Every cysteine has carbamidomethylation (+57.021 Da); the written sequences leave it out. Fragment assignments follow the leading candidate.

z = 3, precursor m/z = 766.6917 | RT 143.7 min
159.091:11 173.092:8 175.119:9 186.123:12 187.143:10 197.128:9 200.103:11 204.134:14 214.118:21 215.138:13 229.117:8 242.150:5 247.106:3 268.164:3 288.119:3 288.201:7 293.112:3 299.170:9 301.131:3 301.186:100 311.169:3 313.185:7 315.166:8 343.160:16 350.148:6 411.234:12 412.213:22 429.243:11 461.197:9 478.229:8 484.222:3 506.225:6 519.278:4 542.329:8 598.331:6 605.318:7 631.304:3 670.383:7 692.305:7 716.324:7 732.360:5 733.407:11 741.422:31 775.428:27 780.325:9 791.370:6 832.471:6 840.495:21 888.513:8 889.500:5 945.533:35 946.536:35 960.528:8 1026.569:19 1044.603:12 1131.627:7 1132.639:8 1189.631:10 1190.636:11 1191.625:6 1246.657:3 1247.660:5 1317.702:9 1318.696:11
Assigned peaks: 519.278 is y5, 733.407 is y7, 832.471 is y8, 960.528 is y10
Possible peptides:
- LCEGACTLNDGFGAVTIGSVEK [0.60]
Measured neutral mass: 2297.053 Da
Looks chimeric with: GGVEYWVAQIQPGK (2+), giving 204.134 is y2, 214.118 is b3, 301.186 is y3, 343.160 is b4, 429.243 is y4, 506.225 is b5, 542.329 is y5, 670.383 is y6, 692.305 is b6, 741.422 is y7, 791.370 is b7, 840.495 is y8, 1026.569 is y9, 1189.631 is y10

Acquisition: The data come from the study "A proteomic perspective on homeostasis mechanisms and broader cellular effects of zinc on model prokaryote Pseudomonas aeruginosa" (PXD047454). Biological source: Pseudomonas aeruginosa PAO1. Cell pellets lysed in HEPES/SDS, benzonase, DTT/iodoacetamide, magnetic bead (SP3-like) clean-up, trypsin digestion; C18 nanoLC 240-min gradient on Q Exactive, DDA top10 and DIA 24 m/z windows. Sample conditions: material: cells; medium: M9 minimal medium; time: 16 h (mid-log phase). Cleavage enzyme: trypsin. Instrument: Q Exactive.